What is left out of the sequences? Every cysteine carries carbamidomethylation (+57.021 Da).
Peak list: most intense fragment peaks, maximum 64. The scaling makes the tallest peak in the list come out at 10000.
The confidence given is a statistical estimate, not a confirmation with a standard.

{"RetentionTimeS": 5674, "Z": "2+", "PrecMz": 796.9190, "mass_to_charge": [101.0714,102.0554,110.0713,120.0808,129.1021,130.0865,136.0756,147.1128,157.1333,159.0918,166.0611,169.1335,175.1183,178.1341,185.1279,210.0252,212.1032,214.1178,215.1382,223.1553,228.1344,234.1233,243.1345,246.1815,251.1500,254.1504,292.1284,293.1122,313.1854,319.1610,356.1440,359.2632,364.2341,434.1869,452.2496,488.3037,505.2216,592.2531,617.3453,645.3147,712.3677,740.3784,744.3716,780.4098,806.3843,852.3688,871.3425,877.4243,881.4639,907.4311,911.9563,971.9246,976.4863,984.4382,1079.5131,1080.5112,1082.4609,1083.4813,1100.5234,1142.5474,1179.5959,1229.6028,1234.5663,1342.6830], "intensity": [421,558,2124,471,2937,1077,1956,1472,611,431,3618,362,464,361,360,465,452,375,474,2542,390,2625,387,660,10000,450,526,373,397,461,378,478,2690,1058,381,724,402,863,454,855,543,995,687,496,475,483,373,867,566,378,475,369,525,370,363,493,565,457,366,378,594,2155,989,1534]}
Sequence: IHISNFTYEELVK, 99%
PTMs: none
Formula: C74H113N17O22
Error: -0.7 ppm
Share of listed intensity explained: 60%
Measured neutral mass: 1591.823 Da
Order not fixed by the main ion series: S4-F6
Assigned peaks: {"147.1128": "y(1)", "246.1815": "y(2)", "359.2632": "y(3)", "488.3037": "y(4)", "617.3453": "y(5)", "780.4098": "y(6)", "881.4639": "y(7)", "1229.6028": "y(10)", "1342.6830": "y(11)", "740.3784": "y(12)++", "251.1500": "b(2)", "364.2341": "b(3)", "712.3677": "b(6)", "976.4863": "b(8)", "1234.5663": "b(10)", "129.1021": "y(1)-H2O", "130.0865": "y(1)-NH3", "223.1553": "a(2)", "215.1382": "internal EL-CO", "243.1345": "internal EL", "293.1122": "internal YE", "102.0554": "imm. E", "110.0713": "imm. H", "120.0808": "imm. F", "136.0756": "imm. Y"}

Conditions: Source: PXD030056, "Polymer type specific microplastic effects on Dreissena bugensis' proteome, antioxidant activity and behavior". Source organism: Dreissena rostriformis bugensis. Quagga mussels (Dreissena bugensis) were exposed for nine days to microplastic particles of polyamide, polyethylene terephthalate, polystyrene or polylactic acid, or to ground mussel shell as a natural particle control. Behaviour, antioxidant enzyme activity and the digestive gland proteome were compared between exposure groups. Sample conditions: material: digestive gland. Digestion: trypsin. Instrument of acquisition: Q Exactive HF-X.